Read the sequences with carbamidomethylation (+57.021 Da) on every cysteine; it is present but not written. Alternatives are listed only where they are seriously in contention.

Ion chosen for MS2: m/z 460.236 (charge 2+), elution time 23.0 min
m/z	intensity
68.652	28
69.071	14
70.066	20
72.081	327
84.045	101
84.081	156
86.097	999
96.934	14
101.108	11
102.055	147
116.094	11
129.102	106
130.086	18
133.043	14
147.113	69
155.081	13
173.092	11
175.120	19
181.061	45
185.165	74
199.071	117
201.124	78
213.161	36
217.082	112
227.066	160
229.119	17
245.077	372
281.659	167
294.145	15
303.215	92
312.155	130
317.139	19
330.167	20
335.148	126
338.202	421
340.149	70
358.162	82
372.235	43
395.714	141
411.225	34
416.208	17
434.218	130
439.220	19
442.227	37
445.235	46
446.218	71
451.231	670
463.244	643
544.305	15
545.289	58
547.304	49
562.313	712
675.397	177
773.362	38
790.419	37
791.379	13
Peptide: EDIVCRK
Estimated confidence: very strong
Also possible: none close
Modifications: only the fixed ones; Monoisotopic mass: 918.4593 Da; Share of listed intensity explained: 88%; Cleavages seen: 6 of 6; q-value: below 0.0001; From protein: Protein smoothened (smo, P91682); Residues: 316-322; Organism: Drosophila melanogaster; Observed mass: 918.457 Da; Order not shown by the fragments: none
Peak identities: 72.081 -> Imm-V, 84.045 -> Imm-E-H2O, 84.081 -> Imm-K-NH3, 86.097 -> Imm-L/I, 101.108 -> Imm-K, 102.055 -> a1, 129.102 -> y1-H2O, 130.086 -> y1-NH3, 133.043 -> Imm-C(cam), 147.113 -> y1, 185.165 -> IV-CO internal, 201.124 -> DI-CO internal, 213.161 -> IV internal, 217.082 -> a2, 227.066 -> b2-H2O, 229.119 -> DI internal, 245.077 -> b2, 281.659 -> y4^2, 303.215 -> y2, 317.139 -> CR internal, 330.167 -> a3, 338.202 -> y5^2, 340.149 -> b3-H2O, 358.162 -> b3, 395.714 -> y6^2, 416.208 -> VCR internal, 439.220 -> b4-H2O, 445.235 -> y3-H2O, 446.218 -> y3-NH3, 451.231 -> parent-H2O^2, 463.244 -> y3, 544.305 -> y4-H2O, 545.289 -> y4-NH3, 562.313 -> y4, 675.397 -> y5, 773.362 -> b6, 790.419 -> y6

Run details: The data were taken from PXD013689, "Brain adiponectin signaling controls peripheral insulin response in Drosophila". Sample origin: Drosophila melanogaster. Recorded for this sample: material: whole larvae lysate; extract: anti-Myc immunoprecipitation. Proteins were proteolysed with trypsin. What were the spectra measured on? Q Exactive.